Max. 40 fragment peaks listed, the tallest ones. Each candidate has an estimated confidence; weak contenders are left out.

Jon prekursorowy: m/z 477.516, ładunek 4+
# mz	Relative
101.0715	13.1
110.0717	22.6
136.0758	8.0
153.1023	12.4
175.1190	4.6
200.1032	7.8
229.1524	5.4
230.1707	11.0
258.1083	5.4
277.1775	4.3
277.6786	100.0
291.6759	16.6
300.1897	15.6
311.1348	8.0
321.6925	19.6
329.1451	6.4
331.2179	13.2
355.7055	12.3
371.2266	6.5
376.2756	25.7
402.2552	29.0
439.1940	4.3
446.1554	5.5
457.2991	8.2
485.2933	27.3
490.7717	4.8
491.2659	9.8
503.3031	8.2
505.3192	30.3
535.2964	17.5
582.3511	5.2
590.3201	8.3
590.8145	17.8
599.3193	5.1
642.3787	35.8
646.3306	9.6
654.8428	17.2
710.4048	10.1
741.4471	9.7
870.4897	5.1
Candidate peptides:
1. [TMT6plex]-TAT[Dehydrated]PQQAQEVHEK[TMT6plex]	more likely than not
Matched peaks:
* 101.0715 = imm. Q
* 110.0717 = imm. H
* 200.1032 = QA internal
* 230.1707 = whole tag
* 258.1083 = QE internal
* 311.1348 = AQE-18 internal
* 321.6925 = y3^2
* 329.1451 = AQE internal
* 331.2179 = b1
* 371.2266 = y4^2
* 376.2756 = y1
* 402.2552 = b2
* 457.2991 = a3
* 485.2933 = b3
* 490.7717 = y6-18^2
* 491.2659 = y6-17^2
* 505.3192 = y2
* 535.2964 = y7^2
* 582.3511 = b4
* 590.3201 = y8-18^2
* 590.8145 = y8-17^2
* 642.3787 = y3
* 654.8428 = y9-17^2
* 710.4048 = b5
* 741.4471 = y4
* 870.4897 = y5

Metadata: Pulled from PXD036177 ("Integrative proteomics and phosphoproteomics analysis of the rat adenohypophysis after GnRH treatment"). This one is from Rattus norvegicus. Recorded for this sample: material: adenohypophysis; multiplexed conditions: negative control and GnRH (gonadorelin) treated. The proteins had been digested by trypsin. For these measurements the instrument was Q Exactive HF and fragmentation was done by HCD.